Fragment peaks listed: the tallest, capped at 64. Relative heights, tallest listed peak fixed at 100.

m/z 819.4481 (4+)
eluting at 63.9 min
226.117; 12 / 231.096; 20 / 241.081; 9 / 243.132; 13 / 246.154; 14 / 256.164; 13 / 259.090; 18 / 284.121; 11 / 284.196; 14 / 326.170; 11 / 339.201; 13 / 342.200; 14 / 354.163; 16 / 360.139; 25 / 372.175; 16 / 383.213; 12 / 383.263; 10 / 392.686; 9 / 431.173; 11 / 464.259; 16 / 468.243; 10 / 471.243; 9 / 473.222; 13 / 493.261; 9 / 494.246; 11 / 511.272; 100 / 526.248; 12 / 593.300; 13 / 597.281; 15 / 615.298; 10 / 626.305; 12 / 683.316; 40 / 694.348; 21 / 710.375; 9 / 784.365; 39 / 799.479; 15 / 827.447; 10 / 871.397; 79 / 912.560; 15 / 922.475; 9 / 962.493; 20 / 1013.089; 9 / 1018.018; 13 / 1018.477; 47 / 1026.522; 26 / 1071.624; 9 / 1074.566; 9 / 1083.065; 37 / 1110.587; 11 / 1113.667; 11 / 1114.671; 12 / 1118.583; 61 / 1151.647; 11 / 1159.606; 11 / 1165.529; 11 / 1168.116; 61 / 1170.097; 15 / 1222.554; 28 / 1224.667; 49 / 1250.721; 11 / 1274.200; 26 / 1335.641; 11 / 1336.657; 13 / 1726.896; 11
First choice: LAATEEIVIVAIQYRLGVLGFFSTGDQHAR
Chance of being right: 0.99
Molecular formula: C149H236N40O43 | Calculated mass: 3273.7510 Da | Precursor mass error: +3.8 ppm | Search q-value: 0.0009 | Observed mass: 3273.763 Da
Peak assignments: 511.272 y4, 871.397 y8, 1118.583 y20 2+, 1168.116 y21 2+, 1224.667 y22 2+, 1018.477 y9, 683.316 y6, 784.365 y7, 1083.065 y19 2+, 1222.554 y11, 1026.522 y18 2+, 1274.200 y23 2+, 360.139 internal-TEE, 231.096 internal-TE, 962.493 y17 2+, 259.090 internal-EE, 354.163 internal-EEI-H2O, 372.175 internal-EEI, 597.281 b6-H2O, 246.154 y2, 342.200 internal-EIV, 284.196 internal-IVA, 1018.018 y18-NH3 2+, 256.164 b3, 473.222 internal-TEEI, 339.201 b4-H2O, 243.132 internal-EI, 626.305 y5, 383.213 y3, 494.246 y4-NH3, 431.173 internal-ATEE, 1335.641 y12, 1165.529 y10, 1159.606 y21-NH3 2+, 383.263 internal-VIVA, 615.298 b6, 468.243 b5-H2O, 827.447 b8, 392.686 y7 2+, 241.081 internal-EE-H2O, 471.243 internal-EEIV, 710.375 b7-H2O, 493.261 y4-H2O, 1074.566 y19-NH3 2+

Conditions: Runs compare knockout and wild-type samples across two acquisition batches. The later batch pairs liver and lung samples from individual knockout and wild-type animals; the earlier batch splits samples into H and L groups. Sample details: genotype: wild type. Digestion was done with trypsin. Fragment ions were generated by HCD.